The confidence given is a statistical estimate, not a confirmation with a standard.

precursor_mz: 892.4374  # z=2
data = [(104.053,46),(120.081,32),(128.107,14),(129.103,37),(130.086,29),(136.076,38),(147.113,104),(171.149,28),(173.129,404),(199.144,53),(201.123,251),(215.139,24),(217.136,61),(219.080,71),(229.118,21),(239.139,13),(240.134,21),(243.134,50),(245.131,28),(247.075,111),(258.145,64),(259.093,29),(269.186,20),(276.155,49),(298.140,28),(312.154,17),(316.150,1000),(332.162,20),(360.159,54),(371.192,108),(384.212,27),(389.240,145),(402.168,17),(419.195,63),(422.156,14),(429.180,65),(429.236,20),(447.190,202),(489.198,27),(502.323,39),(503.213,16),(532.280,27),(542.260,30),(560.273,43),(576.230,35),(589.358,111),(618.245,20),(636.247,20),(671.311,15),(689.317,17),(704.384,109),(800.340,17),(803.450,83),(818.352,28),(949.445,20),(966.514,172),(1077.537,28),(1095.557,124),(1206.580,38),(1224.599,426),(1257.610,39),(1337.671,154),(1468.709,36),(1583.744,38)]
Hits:
  SLDMIEEYVDSILEK (99%)
Modifications: none | Theoretical neutral mass: 1782.8597 Da | Mass error: +0.3 ppm | Matched intensity: 89% | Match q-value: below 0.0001 | Protein match: Agmatinase (speB, P70999)
Peaks accounted for: M immonium (104.05), y1-H2O (129.10), y1-NH3 (130.09), Y immonium (136.08), y1 (147.11), a2 (173.13), b2 (201.12), int IE-CO (215.14), int MI-CO (217.14), int DM-CO (219.08), int LD (229.12), int IE (243.13), int MI (245.13), int DM (247.08), y2-H2O (258.15), int EE (259.09), y2 (276.16), b3-H2O (298.14), b3 (316.15), int LDM (360.16), y3 (389.24), a4 (419.20), int EEY (422.16), b4-H2O (429.18), int DSIL (429.24), b4 (447.19), int DMIE (489.20), y4 (502.32), a5 (532.28), b5-H2O (542.26), b5 (560.27), y5 (589.36), b6-H2O (671.31), b6 (689.32), y6 (704.38), y7 (803.45), b7 (818.35), y8 (966.51), y9-H2O (1077.54), y9 (1095.56), y10-H2O (1206.58), y10 (1224.60), y11 (1337.67), y13 (1583.74)

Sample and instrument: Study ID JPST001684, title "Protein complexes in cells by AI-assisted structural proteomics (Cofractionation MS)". The sample is from Bacillus subtilis subsp. subtilis str. 168. Experimental condition: strain: 168. The digesting enzyme was trypsin. Instrument for these spectra: Q Exactive.